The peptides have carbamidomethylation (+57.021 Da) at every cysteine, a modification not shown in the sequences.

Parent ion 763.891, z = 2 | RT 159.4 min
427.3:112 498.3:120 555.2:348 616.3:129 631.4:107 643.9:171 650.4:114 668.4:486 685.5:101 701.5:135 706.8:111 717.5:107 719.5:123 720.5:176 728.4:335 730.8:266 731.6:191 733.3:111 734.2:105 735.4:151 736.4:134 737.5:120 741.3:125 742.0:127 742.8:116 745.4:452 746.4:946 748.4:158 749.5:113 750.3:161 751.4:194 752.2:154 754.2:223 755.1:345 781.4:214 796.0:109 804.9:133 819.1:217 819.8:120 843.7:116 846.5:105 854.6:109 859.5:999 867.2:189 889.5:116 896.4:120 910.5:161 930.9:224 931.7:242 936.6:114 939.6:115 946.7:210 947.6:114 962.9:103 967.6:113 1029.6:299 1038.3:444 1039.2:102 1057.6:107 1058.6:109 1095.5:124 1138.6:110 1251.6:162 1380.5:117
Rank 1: [Gln->pyro-Glu]-QEWAGLLDELLEK
Est. probability: 99%
Share of listed intensity explained: 37% | Backbone bonds with an ion: 9 of 12 | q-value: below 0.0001 | Order taken from the database: Q1-E2, E9-L10, E12-K13
Ions assigned: {"427.3": "b3", "498.3": "b4", "555.2": "b5", "631.4": "y5", "643.9": "y11++", "668.4": "b6", "746.4": "y6", "755.1": "prec-H2O++", "781.4": "b7", "859.5": "y7", "896.4": "b8", "1029.6": "y9", "1138.6": "b10", "1251.6": "b11"}

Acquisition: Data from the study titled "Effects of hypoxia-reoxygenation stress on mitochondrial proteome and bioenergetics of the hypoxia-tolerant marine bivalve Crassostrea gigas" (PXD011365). The sample comes from Magallana gigas. Conditions of this sample: material: gill mitochondria; extract: phosphoprotein-enriched mitochondrial proteins. The proteins underwent trypsin digestion. Fragment ions were generated by CID. Fragment m/z values are accurate only to about 0.5.